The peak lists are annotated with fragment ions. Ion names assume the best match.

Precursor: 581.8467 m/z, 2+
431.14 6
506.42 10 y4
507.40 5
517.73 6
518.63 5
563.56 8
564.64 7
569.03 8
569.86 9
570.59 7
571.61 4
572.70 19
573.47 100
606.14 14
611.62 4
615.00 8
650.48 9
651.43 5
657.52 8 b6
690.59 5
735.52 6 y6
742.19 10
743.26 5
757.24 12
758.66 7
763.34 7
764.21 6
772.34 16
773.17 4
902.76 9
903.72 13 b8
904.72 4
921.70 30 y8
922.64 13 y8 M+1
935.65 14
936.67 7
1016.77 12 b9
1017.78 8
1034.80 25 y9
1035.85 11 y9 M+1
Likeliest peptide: KLSVNDFVLK - confident, 99%
Modified residues: none | Formula: C54H91N13O15 | Precursor mass error: +2.7 ppm | Share of listed intensity explained: 27% | Bond coverage: 6 of 9 | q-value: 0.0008 | Protein: Acetyltransferase component of pyruvate dehydrogenase complex (SELMODRAFT_121442, D8RIN1) | Species: Selaginella moellendorffii | Residues the ladder does not order: S3-V4, N5-D6, F7-V8

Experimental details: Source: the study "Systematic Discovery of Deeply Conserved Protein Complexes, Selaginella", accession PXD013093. The sample was prepared from Selaginella moellendorffii. Sample details: run type: fraction series; material: green tissue; extract: native protein extract, size exclusion chromatography; fraction: SEC fraction 04. Proteolytic enzyme: trypsin. Instrument | Orbitrap Fusion Lumos. Low-resolution MS/MS; allow 0.5 m/z on fragment masses.